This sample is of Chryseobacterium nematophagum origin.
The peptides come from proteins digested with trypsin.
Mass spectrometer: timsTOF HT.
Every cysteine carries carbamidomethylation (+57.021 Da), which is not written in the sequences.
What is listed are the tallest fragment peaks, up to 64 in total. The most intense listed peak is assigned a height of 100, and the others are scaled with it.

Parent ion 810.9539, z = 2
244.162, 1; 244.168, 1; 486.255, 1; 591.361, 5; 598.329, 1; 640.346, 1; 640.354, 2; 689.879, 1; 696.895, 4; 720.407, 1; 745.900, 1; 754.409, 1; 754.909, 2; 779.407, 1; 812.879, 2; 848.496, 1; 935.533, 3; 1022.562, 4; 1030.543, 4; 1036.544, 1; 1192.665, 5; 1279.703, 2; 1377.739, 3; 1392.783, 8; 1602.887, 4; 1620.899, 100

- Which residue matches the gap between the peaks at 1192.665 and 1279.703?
  Gap 87.038: serine (S), residue mass 87.032.

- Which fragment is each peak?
  244.17,y2
591.36,y5
720.41,y6
848.50,y7
935.53,y8
1022.56,y9
1192.67,y11
1279.70,y12
640.35,y12++
1392.78,y13
696.90,y13++
754.41,y14++
486.26,b5
1030.54,b10
1377.74,b13
745.90,y14-NH3++
1620.90,prec
754.91,y14++ M+1

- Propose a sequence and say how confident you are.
  IDISGLSSKQ[+0.9840]PLHPK (prob. 99%)

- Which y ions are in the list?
  y2, y5, y6, y7, y8, y9, y11, y12, y13 and y14.

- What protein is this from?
  RHS repeat protein (D1631_08405, A0A3M7TEC9), residues 203 to 217; it is shared, with other genes numbering 1.

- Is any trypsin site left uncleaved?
  1 in total, after K9.

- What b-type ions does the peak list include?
  b5, b10 and b13.